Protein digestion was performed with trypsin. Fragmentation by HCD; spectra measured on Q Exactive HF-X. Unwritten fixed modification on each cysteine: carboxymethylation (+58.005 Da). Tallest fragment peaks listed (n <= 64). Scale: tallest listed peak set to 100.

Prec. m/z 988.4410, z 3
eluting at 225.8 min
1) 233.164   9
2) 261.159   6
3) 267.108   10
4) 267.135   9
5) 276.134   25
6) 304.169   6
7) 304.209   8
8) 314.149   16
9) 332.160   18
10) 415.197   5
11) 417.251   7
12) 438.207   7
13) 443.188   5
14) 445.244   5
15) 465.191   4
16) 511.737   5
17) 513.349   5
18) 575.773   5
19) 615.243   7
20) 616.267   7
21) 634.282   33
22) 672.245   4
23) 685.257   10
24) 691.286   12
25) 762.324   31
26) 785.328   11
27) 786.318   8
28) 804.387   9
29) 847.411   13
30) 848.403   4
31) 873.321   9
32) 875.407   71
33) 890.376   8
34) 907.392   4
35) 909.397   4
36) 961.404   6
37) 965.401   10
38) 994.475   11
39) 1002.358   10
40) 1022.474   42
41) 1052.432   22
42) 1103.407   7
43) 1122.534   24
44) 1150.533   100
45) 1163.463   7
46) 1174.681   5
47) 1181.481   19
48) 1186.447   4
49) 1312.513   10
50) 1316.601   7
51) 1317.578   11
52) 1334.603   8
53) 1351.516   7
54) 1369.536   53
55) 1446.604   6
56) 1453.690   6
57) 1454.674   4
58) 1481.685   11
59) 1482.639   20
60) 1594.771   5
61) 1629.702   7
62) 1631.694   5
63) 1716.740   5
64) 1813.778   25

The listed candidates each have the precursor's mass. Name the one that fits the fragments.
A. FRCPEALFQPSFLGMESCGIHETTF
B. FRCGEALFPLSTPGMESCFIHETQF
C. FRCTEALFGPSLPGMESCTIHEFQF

A: FRCPEALFQPSFLGMESCGIHETTF.

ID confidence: 99%
Ion assignments: 233.164 internal LF-CO, 261.159 internal LF, 267.108 internal HE, 267.135 y2+, 276.134 internal FQ, 314.149 internal PSF-H2O, 332.160 internal PSF, 438.207 b7++, 445.244 internal PSFL, 465.191 b3+, 511.737 b8++, 575.773 b9++, 616.267 y5-H2O+, 634.282 y5+, 691.286 b5+, 762.324 b6+, 804.387 y7+, 847.411 a7+, 875.407 b7+, 907.392 y16++, 965.401 y8+, 994.475 a8+, 1022.474 b8+, 1052.432 y9+, 1122.534 a9+, 1150.533 b9+, 1163.463 y10-H2O+, 1181.481 y10+, 1312.513 y11+, 1316.601 b11-H2O+, 1351.516 y12-H2O+, 1369.536 y12+, 1453.690 a12+, 1481.685 b12+, 1594.771 b13+, 1629.702 y14+, 1813.778 y16+